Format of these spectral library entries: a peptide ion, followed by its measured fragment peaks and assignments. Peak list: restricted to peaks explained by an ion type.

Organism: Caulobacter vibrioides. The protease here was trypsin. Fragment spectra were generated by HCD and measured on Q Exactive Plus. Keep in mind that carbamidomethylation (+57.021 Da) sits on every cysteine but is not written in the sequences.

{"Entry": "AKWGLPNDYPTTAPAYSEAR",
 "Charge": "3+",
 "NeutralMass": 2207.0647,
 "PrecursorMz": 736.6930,
 "peak_mz": [1163.568, 1066.521, 1045.519, 965.471, 882.445, 864.429, 793.381, 696.331, 625.291, 556.325, 490.193, 397.196, 327.131, 246.156, 175.119, 169.097],
 "RelativeIntensity": [23, 8, 8, 22, 8, 10, 100, 10, 12, 9, 6, 18, 6, 11, 7, 8],
 "label": ["y11", "y10", "b9", "y9", "b8", "y8", "y7", "y6", "y5", "b5", "int PNDY", "y7^2+", "int PND", "y2", "y1", "int AP"]}
Estimated confidence: 99%